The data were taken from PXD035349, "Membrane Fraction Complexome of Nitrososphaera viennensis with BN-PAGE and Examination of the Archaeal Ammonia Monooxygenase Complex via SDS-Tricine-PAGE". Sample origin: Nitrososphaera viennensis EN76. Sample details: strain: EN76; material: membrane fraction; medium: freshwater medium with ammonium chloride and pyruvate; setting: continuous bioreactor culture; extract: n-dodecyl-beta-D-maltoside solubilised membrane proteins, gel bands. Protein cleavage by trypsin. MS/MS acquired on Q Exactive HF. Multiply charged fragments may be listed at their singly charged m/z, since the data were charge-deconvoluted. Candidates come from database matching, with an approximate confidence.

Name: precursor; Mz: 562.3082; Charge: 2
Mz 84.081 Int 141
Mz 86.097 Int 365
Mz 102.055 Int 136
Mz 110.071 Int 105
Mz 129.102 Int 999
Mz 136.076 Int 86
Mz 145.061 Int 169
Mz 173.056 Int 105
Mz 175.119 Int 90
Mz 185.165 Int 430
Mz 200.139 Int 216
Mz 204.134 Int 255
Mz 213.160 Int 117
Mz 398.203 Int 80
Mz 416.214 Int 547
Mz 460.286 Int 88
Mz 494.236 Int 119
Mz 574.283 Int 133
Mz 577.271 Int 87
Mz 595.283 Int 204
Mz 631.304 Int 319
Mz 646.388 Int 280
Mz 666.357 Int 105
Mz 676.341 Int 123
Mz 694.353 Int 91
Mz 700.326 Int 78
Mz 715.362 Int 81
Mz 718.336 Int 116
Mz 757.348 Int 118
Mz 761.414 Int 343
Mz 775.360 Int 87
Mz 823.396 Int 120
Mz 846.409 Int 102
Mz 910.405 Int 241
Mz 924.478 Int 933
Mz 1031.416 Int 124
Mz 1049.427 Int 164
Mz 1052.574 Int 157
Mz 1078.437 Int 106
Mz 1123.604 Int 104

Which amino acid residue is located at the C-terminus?
Residue: arginine (R).

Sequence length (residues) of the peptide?
It contains 10 residues.

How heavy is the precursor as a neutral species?
Result 1122.602 Da; calc: (m/z − 1.00728) × 2.

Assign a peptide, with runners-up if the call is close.
AKYDSVTALR
Certainty: 0.99
Other candidates: -

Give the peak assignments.
y1 +R: 175.119
y4 +TAL: 460.286
y6 +SV: 646.388
y7 +D: 761.414
y8 +Y: 924.478
y9 +K: 1052.574
b2 +AK: 200.139
precursor: 1123.604
imm. K-NH3: 84.081
imm. L/I: 86.097
imm. Y: 136.076

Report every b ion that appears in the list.
b2.

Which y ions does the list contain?
y1, y4, y6, y7, y8 and y9.

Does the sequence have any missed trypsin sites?
1 left uncut: after K2.